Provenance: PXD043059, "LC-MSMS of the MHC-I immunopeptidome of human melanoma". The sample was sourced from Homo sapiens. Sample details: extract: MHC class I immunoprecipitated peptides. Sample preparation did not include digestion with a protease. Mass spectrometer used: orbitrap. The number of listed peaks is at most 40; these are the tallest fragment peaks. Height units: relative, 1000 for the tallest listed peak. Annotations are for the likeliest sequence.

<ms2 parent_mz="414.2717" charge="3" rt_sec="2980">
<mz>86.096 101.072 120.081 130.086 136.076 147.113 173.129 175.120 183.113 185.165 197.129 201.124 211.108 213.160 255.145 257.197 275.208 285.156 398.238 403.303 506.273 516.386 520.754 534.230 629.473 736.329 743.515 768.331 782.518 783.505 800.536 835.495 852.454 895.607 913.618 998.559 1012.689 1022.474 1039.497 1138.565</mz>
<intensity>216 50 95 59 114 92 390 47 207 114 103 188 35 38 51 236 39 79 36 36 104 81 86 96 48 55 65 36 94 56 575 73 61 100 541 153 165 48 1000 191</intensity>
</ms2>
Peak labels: 86.10: L/I immonium, 130.09: y1-NH3, 147.11: y1, 201.12: a2, 211.11: b2-H2O, 257.20: y2-H2O, 275.21: y2, 285.16: int. LGN, 398.24: int. LGNI, 403.30: y3, 516.39: y4, 629.47: y5, 743.52: y6, 783.51: y7-NH3, 800.54: y7, 913.62: y8, 1012.69: y9
Candidate: EVVLGNIIKKK
Probability: 0.99
Molecular formula: C57H105N15O15
Calculated mass: 1239.7915 Da
Precursor error: +1.5 ppm
Protein: Voltage-gated potassium channel subunit beta-2 (KCNAB2, Q13303)
Position in protein: 96-106
Species: Homo sapiens
Precursor neutral mass: 1239.793 Da
Probably mixed in: TVFRDDFSPR (3+, m/z 413.88): 175.12: y1, 506.27: y4, 736.33: y6, 1039.50: y8, 1138.57: y9